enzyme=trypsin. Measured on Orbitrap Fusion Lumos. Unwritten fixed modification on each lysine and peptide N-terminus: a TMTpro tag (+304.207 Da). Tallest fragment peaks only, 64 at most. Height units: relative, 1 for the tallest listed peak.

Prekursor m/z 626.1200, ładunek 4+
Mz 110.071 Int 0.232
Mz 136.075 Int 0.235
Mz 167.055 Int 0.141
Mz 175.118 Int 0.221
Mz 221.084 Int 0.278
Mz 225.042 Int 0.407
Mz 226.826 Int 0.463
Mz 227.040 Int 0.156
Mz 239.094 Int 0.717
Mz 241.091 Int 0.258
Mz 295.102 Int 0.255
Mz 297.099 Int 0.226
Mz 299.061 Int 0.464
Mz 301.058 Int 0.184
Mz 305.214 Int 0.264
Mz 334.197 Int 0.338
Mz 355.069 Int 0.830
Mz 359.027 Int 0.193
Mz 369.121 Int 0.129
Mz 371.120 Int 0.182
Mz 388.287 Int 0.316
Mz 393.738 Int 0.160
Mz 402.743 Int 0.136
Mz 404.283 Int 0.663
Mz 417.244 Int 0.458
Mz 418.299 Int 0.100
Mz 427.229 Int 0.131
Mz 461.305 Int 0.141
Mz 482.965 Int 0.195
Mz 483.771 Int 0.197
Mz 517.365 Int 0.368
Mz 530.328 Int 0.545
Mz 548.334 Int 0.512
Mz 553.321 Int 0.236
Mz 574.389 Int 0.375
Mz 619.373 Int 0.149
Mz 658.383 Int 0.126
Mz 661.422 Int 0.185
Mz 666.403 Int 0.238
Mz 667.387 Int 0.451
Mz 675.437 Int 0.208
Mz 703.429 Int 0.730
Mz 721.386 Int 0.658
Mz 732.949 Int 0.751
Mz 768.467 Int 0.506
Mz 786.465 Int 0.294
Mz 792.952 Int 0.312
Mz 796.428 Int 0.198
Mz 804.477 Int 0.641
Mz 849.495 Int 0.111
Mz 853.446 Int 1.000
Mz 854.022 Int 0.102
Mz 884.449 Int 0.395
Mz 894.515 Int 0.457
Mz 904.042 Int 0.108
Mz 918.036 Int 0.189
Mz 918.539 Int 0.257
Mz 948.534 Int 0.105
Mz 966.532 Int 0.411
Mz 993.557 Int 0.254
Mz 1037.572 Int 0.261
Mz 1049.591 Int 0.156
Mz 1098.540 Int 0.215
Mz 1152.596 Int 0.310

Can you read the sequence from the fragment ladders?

The precursor ion at m/z 626.1200 carries charge 4+, so its neutral mass is 2500.451 Da.

For the y series, read from the C-terminus and start from water plus a proton (19.018):
y1 175.118: +156.100 = R
y3 417.244: +242.126 = tentatively E + L/I, order unknown
y4 530.328: +113.084 = L/I
y5 667.387: +137.059 = H
y6 796.428: +129.041 = E
y7 853.446: +57.018 = G
y8 966.532: +113.086 = L/I
y9 1037.572: +71.040 = A
y10 1152.596: +115.024 = D
Subtract the last y ion from the whole peptide (MH+): 1348.86 = unidentified residues

b series | from N-terminus | start H+ (1.007):
b1 404.283: +403.276 = V with the terminal +304.21
b2 517.365: +113.082 = L/I
b3 574.389: +57.024 = G
b4 703.429: +129.040 = E
b5 804.477: +101.048 = T

The complement of y 1152.596 lies 545.39 from b 804.477: tentatively K(+304.21) + L/I, order unknown

The steps fix VLGET[545.39]DALGEHL[242.126]R, where a mass stands for residues that they leave open. Each L may be isoleucine.

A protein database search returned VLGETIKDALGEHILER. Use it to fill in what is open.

545.39: IK[TMTpro], 545.386 by calculation
242.126: LE, 242.127 by calculation
Calculated mass 2500.451 Da; observed 2500.451 Da.

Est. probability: 0.99
Fragment annotation:
imm. H 110.071
y1 175.118
cleaved tag 305.214
y5++ 334.197
b1 404.283
y3 417.244
y7++ 427.229
y8++ 483.771
b2 517.365
y4 530.328
int KD 548.334
b3 574.389
int KDA 619.373
int IKD 661.422
y5 667.387
b7++ 675.437
b4 703.429
b8++ 732.949
b9++ 768.467
b5-H2O 786.465
y11++ 792.952
y6 796.428
b5 804.477
y12++ 849.495
y7 853.446
b12++ 918.036
b12++ isotope 918.539
y8 966.532
y9 1037.572
y16++ 1049.591
y10 1152.596
Further peaks fit a co-eluting peptide: LGMDYVDILQIHR [z=3] - y4 553.321, y5 666.403, b4 721.386, b5 884.449, y7 894.515, b7 1098.540